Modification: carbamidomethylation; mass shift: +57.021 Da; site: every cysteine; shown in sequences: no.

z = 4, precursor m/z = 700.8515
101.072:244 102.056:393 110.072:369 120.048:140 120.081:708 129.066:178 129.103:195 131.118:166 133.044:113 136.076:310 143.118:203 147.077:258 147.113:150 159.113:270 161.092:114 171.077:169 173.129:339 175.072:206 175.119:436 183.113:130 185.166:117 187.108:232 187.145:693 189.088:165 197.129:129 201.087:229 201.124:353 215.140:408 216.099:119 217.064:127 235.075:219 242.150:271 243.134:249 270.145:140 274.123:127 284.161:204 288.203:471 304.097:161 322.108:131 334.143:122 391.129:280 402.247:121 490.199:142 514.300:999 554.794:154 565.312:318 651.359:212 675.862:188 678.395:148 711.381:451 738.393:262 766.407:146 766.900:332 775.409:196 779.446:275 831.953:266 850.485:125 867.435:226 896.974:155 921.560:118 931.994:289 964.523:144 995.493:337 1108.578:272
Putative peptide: SSM[Oxidation]SVTSLEAELQAK[GG]IQESHPELR
Chance of being right: 99%
Not ruled out: none
Modifications: oxidation on M3 and a diglycine remnant of ubiquitin on K15; Molecular formula: C116H194N34O44S; Calculated mass: 2799.3709 Da; Bonds covered: 15 of 23; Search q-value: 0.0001; Source protein: Sideroflexin-1 (SFXN1, Q9H9B4); Species: Homo sapiens; Precursor neutral mass: 2799.377 Da; Order not fixed by the main ion series: S4-E9, A10-E11, P21-E22
Annotation:
101.072 244 immonium Q
102.056 393 immonium E
110.072 369 immonium H
120.048 140 unassigned
120.081 708 unassigned
129.066 178 unassigned
129.103 195 unassigned
131.118 166 unassigned
133.044 113 unassigned
136.076 310 unassigned
143.118 203 unassigned
147.077 258 a2
147.113 150 unassigned
159.113 270 int. SV-CO
161.092 114 int. TS-CO
171.077 169 int. TS-H2O
173.129 339 int. VT-CO
175.072 206 b2
175.119 436 y1
183.113 130 int. VT-H2O
185.166 117 unassigned
187.108 232 int. SV
187.145 693 unassigned
189.088 165 int. TS
197.129 129 unassigned
201.087 229 int. EA
201.124 353 int. VT
215.140 408 int. LE-CO
216.099 119 unassigned
217.064 127 int. SM[Oxidation]-H2O
235.075 219 int. SM[Oxidation]
242.150 271 int. LQ
243.134 249 int. LE
270.145 140 unassigned
274.123 127 unassigned
284.161 204 unassigned
288.203 471 y2
304.097 161 b3-H2O
322.108 131 b3
334.143 122 int. M[Oxidation]SV
391.129 280 b4-H2O
402.247 121 unassigned
490.199 142 b5-H2O
514.300 999 y4
554.794 154 y9 2+
565.312 318 unassigned
651.359 212 y5
675.862 188 y10 2+
678.395 148 unassigned
711.381 451 y11 2+
738.393 262 y6
766.407 146 y12-H2O 2+
766.900 332 y12-NH3 2+
775.409 196 y12 2+
779.446 275 unassigned
831.953 266 y13 2+
850.485 125 unassigned
867.435 226 y7
896.974 155 unassigned
921.560 118 unassigned
931.994 289 y15 2+
964.523 144 unassigned
995.493 337 y8
1108.578 272 y9
Probable second peptide in the scan: LCDSLTSFSQNATLYLNR, 3+, precursor 701.68. Ions: b2 = 274.123 | y3 = 402.247 | y4 = 565.312 | y5 = 678.395 | y6 = 779.446 | y7 = 850.485 | y8 = 964.523

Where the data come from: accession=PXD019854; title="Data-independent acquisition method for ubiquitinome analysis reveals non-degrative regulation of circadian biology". organism=Homo sapiens. The sample: strain: U2OS; material: cells; treatment: MG132 (proteasome inhibitor); dose: 10 µM; time: 4 h; medium: DMEM with 10% fetal bovine serum; extract: diGly (K-ε-GG) antibody enrichment; fraction: pool P2. Peptides were produced with trypsin as the protease. Run on Q Exactive, fragmented with HCD.